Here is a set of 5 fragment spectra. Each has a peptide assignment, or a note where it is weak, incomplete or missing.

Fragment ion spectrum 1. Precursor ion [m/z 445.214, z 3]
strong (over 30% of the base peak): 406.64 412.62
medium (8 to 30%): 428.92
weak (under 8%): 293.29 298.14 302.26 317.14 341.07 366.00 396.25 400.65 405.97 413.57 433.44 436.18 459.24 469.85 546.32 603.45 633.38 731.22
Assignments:
603.45 y6
731.22 b6
293.29 y6-H2O²⁺
633.38 b6-H3PO4
428.92 b8-H2O²⁺
412.62 precursor-H3PO4³⁺
Candidate: HIDAT(+79.97)LGSGNLR
Reliability: 90%
Backbone bonds with an ion: 1 of 11
Precursor neutral mass: 1332.620 Da

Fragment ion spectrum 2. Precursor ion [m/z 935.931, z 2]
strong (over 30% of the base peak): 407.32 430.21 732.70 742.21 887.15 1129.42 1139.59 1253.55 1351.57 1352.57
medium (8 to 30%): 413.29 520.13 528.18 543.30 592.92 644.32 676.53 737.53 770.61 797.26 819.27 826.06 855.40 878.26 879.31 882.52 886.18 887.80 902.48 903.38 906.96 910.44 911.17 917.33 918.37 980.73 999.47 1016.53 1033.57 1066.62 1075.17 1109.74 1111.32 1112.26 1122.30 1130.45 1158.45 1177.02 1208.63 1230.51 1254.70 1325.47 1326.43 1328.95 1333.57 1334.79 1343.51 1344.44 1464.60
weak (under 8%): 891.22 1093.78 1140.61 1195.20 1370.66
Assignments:
528.18 y4
742.21 y6
855.40 y7
1139.59 y10
1351.57 y12
676.53 y12²⁺
1464.60 y13
732.70 y13²⁺
797.26 y14²⁺
407.32 b3
520.13 b4
917.33 b8
1016.53 b9
1129.42 b10
1230.51 b11
1343.51 b12
430.21 y4-H3PO4
543.30 y5-H3PO4
644.32 y6-H3PO4
1253.55 y12-H3PO4
1333.57 y12-H2O
999.47 b9-NH3
1325.47 b12-H2O
887.15 precursor-H3PO4²⁺
1130.45 b10 M+1
1140.61 y10 M+1
1326.43 b12-H2O M+1
1344.44 b12 M+1
1352.57 y12 M+1
Candidate: NYELPDGQVITIGS(+79.97)ER
Reliability: 99%
Backbone bonds with an ion: 9 of 15
Precursor neutral mass: 1869.847 Da

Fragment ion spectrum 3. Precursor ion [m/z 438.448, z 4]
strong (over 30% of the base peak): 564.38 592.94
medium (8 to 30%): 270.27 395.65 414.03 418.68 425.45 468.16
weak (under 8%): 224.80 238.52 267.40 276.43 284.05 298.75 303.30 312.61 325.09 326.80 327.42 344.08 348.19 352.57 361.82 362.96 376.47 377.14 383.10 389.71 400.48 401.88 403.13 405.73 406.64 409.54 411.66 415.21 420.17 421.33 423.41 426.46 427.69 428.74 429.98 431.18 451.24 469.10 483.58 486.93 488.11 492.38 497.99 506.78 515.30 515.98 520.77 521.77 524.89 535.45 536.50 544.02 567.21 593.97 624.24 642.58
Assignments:
303.30 y2
564.38 y9²⁺
592.94 y10²⁺
395.65 y10³⁺
468.16 b4
567.21 b5
414.03 precursor-H3PO4⁴⁺
469.10 b4 M+1
Candidate: VHAC(+57.02)VGGTS(+79.97)VREDQR
Reliability: 65%
Other possibilities: VHAC(+57.02)VGGT(+79.97)SVREDQR (confidence 35%)
The peaks do not settle the modification site.
Precursor neutral mass: 1749.763 Da

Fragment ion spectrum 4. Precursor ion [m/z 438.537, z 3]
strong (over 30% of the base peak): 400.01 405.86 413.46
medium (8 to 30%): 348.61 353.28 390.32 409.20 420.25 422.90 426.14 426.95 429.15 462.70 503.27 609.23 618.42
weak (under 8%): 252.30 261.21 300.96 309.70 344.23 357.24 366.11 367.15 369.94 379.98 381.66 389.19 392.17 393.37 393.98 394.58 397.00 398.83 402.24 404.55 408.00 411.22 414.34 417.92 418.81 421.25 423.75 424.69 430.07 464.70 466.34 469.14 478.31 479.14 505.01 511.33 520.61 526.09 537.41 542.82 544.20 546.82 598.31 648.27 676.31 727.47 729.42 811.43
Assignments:
261.21 y2
390.32 y3
503.27 y4
618.42 y5
353.28 y6²⁺
609.23 b5
348.61 b6²⁺
811.43 b7
462.70 b8²⁺
511.33 b5-H3PO4
598.31 b6-H3PO4
357.24 b7-H3PO4²⁺
413.46 b8-H3PO4²⁺
405.86 precursor-H3PO4³⁺
Candidate: KAES(+79.97)ISDLENK
Reliability: 90%
Other possibilities: KAESIS(+79.97)DLENK (confidence 5%)
The peaks do not settle the modification site.
Backbone bonds with an ion: 5 of 10
Precursor neutral mass: 1312.589 Da

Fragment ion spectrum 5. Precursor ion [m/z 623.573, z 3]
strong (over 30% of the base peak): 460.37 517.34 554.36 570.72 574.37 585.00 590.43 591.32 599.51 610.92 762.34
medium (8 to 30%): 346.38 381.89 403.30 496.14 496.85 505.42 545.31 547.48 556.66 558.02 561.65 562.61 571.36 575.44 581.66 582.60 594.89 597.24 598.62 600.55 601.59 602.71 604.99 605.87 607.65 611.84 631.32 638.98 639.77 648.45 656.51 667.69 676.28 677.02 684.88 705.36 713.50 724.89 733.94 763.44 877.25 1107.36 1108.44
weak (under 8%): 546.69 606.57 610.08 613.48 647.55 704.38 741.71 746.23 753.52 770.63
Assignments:
346.38 y4
403.30 y5
460.37 y6
517.34 y7
574.37 y8
381.89 y10²⁺
496.85 y12²⁺
746.23 b6
554.36 b9²⁺
677.02 b12²⁺
705.36 b13²⁺
733.94 b14²⁺
505.42 b9-H3PO4²⁺
545.31 b9-H2O²⁺
570.72 b10-H3PO4²⁺
599.51 b11-H3PO4²⁺
656.51 b13-H3PO4²⁺
684.88 b14-H3PO4²⁺
724.89 b14-H2O²⁺
713.50 b15-H3PO4²⁺
753.52 b15-H2O²⁺
741.71 b16-H3PO4²⁺
770.63 b17-H3PO4²⁺
610.92 b10-H2O²⁺ or y14-H2O²⁺
631.32 b5 or y9
762.34 b15²⁺ or y10
590.43 precursor-H3PO4³⁺
575.44 y8 M+1
Candidate: SRS(+79.97)YGDMTEMGGGGGGGGR
Reliability: 55%
Other possibilities: S(+79.97)RSYGDMTEMGGGGGGGGR (confidence 45%)
The peaks do not settle the modification site.
Precursor neutral mass: 1867.697 Da

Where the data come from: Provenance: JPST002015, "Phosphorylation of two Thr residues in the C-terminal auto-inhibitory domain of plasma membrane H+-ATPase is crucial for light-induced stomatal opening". The biological material was derived from Arabidopsis thaliana. The study asks how blue light activates the plasma membrane H+-ATPase in Arabidopsis guard cells. Guard cell protoplasts pre-illuminated with red light were given a blue light pulse and sampled before and at timepoints after the pulse for phosphoproteome analysis. Site-directed mutants of AHA1 phosphosites were used to test function. The protease here was trypsin. The experiment used LTQ Orbitrap as its mass spectrometer. The fragment scans are low resolution (about ±0.5 m/z).